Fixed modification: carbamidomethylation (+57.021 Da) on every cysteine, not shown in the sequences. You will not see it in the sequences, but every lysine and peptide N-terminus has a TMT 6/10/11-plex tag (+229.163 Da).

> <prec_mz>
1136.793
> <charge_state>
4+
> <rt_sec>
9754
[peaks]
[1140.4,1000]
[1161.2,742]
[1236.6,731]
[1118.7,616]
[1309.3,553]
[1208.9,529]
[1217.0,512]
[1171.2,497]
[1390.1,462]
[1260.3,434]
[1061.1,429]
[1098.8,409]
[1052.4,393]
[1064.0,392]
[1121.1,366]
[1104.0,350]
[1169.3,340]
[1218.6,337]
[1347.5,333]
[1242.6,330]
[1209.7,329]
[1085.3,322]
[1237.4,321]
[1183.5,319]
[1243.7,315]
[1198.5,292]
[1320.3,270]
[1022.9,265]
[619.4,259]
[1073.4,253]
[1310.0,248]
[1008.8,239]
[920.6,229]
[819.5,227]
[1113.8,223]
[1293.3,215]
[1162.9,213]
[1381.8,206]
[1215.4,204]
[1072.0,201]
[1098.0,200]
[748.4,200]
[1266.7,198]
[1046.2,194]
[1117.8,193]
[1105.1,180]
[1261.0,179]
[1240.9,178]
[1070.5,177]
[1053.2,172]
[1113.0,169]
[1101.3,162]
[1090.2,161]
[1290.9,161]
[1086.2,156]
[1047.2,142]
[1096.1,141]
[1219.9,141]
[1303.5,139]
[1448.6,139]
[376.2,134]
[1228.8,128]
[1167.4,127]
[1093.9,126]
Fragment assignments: 376.2 -> y1, 619.4 -> y3, 748.4 -> y4, 819.5 -> y5, 920.6 -> y6, 1290.9 -> y9, 1381.8 -> y22^2, 1098.8 -> b17^2, 1448.6 -> b23^2, 1171.2 -> b28^3, 1208.9 -> b29^3, 1242.6 -> b30^3, 1309.3 -> b32^3, 1162.9 -> b18^2 or y8, 1266.7 -> b9-17 or b31^3
Ranked matches:
1. M(ox)EEN(deam)HHSTAEELQATLQELSDQQQMVQELTAENEK (confidence 20%)
2. M(ox)EENHHSTAEELQATLQELSDQQQMVQELTAENEK picked at isotope +1 (confidence 20%)
3. M(ox)EENHHSTAEELQATLQELSDQQ(deam)QMVQELTAENEK (confidence 10%)
4. M(ox)EENHHSTAEELQATLQELSDQ(deam)QQMVQELTAENEK (confidence 10%)
5. other (confidence 40%)

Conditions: Sample origin: Homo sapiens. Proximity-labeling proteomics compared the interaction partners of the closely related G protein subunits Gαi1 and Gαi2 to explain why Gαi1 engages targets such as PDZ-RhoGEF more strongly. Labeled proteins were digested on bead, multiplexed with TMT 11-plex and fractionated, so each run mixes all conditions. Peptides were produced with trypsin as the protease. Acquisition: CID on Orbitrap Fusion. Fragment m/z values are accurate only to about 0.5.